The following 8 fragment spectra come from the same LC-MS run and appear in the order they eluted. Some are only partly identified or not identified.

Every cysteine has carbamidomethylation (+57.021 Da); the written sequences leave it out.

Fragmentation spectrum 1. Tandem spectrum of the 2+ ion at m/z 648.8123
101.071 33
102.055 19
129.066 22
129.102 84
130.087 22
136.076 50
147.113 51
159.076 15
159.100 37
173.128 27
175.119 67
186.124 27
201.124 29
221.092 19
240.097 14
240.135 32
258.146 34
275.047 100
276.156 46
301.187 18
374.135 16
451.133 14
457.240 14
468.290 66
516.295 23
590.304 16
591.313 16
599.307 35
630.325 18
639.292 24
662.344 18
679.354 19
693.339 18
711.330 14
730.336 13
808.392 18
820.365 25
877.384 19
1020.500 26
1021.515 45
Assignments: none
Candidate peptides: no confident match

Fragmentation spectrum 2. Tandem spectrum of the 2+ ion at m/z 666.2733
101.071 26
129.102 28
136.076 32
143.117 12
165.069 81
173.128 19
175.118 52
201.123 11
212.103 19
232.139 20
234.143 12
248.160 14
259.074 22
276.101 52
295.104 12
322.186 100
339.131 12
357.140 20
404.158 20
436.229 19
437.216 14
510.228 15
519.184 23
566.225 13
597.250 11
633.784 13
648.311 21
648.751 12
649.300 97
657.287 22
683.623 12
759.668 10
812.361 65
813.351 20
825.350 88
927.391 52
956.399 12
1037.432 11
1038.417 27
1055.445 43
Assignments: none
Candidate peptides: no peptide assigned

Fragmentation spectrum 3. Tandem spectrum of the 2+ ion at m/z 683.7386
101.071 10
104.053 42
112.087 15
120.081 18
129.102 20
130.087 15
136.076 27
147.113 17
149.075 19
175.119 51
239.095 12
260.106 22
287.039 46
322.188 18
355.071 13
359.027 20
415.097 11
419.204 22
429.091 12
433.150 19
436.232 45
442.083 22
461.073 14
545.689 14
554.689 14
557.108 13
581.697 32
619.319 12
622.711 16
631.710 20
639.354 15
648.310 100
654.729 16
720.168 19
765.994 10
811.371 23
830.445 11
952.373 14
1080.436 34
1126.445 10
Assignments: none
Candidate peptides: no reliable match

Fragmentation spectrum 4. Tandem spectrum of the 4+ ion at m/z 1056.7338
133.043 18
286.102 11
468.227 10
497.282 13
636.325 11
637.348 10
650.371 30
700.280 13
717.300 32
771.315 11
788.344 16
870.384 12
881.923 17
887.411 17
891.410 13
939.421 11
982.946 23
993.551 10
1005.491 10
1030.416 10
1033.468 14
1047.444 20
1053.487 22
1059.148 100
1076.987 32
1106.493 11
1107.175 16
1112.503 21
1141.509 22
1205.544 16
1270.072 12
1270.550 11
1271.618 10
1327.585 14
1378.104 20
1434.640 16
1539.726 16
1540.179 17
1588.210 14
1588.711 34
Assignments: none
Candidate peptides: no reliable match

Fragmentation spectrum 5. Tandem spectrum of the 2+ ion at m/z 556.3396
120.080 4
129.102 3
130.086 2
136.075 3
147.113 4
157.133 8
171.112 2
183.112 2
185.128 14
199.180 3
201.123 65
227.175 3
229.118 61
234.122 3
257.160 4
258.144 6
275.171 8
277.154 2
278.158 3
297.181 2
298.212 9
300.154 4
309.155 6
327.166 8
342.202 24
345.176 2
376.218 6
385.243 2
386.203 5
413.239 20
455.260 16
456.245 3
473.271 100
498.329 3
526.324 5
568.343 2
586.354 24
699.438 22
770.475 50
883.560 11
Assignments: 201.123: a2, 229.118: b2, 342.202: LEV internal, 699.438: y6, 413.239: b4, 883.560: y8, 147.113: y1, 300.154: b3, 129.102: y1-H2O, 130.086: y1-NH3, 385.243: a4
Candidate peptides:
1. EVALEVPKVK, probability 0.25
2. anything else, probability 0.75

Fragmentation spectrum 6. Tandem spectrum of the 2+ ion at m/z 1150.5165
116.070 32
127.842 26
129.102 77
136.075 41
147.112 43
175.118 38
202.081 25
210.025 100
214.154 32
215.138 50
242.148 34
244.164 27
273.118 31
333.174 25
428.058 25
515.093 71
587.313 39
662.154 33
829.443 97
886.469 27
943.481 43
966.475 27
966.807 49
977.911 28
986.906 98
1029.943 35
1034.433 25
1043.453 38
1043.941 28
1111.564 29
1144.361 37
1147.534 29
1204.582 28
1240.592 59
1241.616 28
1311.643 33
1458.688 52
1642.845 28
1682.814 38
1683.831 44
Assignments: none
Candidate peptides: not identified

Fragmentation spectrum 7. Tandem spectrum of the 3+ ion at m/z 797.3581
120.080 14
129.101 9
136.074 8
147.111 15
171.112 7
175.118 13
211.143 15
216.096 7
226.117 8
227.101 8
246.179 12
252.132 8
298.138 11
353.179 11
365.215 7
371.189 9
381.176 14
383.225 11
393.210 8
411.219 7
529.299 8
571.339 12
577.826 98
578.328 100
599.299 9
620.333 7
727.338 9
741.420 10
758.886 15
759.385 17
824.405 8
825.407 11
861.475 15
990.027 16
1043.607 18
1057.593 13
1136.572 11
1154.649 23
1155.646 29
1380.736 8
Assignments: none
Candidate peptides: not identified

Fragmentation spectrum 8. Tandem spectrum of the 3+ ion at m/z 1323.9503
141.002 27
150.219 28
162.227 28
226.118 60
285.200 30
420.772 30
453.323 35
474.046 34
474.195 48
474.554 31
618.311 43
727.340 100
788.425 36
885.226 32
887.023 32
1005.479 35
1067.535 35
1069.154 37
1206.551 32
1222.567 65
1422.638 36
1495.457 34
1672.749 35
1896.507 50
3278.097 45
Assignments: none
Candidate peptides: no peptide assigned

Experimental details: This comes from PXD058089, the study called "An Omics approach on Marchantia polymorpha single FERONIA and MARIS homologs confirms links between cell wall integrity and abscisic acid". Sample origin: Marchantia polymorpha. Proteins were subjected to digestion with trypsin. The peptide ions were fragmented by HCD; the mass spectrometer was Q Exactive Plus.